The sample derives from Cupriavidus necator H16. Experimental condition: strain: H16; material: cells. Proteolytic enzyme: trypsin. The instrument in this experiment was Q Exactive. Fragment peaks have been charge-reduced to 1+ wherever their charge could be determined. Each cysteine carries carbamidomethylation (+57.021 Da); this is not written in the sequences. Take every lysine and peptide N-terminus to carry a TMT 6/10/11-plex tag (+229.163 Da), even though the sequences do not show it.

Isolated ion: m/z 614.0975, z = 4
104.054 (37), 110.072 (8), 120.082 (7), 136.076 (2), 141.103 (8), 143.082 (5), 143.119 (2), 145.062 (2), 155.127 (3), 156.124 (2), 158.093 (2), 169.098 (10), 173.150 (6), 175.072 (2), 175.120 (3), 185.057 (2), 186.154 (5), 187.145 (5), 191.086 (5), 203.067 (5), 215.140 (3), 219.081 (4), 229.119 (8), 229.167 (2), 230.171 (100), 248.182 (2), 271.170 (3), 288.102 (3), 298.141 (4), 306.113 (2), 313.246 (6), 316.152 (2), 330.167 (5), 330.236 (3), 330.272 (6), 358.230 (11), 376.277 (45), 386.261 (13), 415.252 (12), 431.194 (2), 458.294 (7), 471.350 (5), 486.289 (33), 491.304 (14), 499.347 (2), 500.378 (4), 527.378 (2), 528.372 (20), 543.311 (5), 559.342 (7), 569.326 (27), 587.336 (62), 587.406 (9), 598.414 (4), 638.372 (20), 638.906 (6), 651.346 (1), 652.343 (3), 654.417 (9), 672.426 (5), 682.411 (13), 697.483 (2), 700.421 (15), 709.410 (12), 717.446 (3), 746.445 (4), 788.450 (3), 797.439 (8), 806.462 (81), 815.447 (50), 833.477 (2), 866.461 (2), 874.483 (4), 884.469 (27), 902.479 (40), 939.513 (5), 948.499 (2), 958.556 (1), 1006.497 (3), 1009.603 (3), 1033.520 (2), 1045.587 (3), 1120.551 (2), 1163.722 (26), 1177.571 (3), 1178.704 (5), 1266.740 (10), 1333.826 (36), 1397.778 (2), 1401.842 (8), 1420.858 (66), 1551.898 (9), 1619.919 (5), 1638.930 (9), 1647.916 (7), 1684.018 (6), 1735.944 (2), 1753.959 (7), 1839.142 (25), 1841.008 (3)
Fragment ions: y1 +K = 376.277; y2 +D = 491.304; y3 +F = 638.372; y4 +A = 709.410; y5 +P = 806.462; y6 +K = 1163.722; y7++ +L = 638.906; y8 +G = 1333.826; y9 +S = 1420.858; y10 +M = 1551.898; y11 +S = 1638.930; y12 +D = 1753.959; b1 +Q = 358.230; b2 +G = 415.252; b3 +A = 486.289; b4 +T = 587.336; b5 +L = 700.421; b6 +D = 815.447; b7 +S = 902.479; b8 +M = 1033.520; b9 +S = 1120.551; b10 +G = 1177.571; b12 +LK = 1647.916; y5-H2O = 788.450; y12-H2O = 1735.944; b4-H2O = 569.326; b5-H2O = 682.411; b6-H2O = 797.439; b7-H2O = 884.469; a1 = 330.236; a3 = 458.294; a4 = 559.342; a5 = 672.426; a7 = 874.483; a12 = 1619.919; internal PA-CO = 141.103; internal SG = 145.062; internal PA = 169.098; internal DS-CO = 175.072; internal DS-H2O = 185.057; internal TL-CO = 187.145; internal SM-CO = 191.086; internal DS = 203.067; internal TL = 215.140; internal SM = 219.081; internal LD = 229.119; internal SMS-H2O = 288.102; internal LDS-H2O = 298.141; internal SMS = 306.113; internal LDS = 316.152; internal TLD = 330.167; internal PAFD = 431.194; internal LK = 471.350; internal GLK = 528.372; immonium M = 104.054; immonium F = 120.082; tag ion = 230.171
Top hit: QGATLDSMSGLKPAFDK
P(correct): 99%
PTMs: only the fixed ones; Monoisotopic mass: 2452.3604 Da; Error: +0.2 ppm; Explained intensity: 83%; Backbone bonds with an ion: 16 of 16; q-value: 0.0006; Protein match: Acetyl-CoA acetyltransferase (phaA, P14611); Location: 222-238; Protein's organism: Cupriavidus necator; Neutral mass: 2452.361 Da; Residues the ladder does not order: none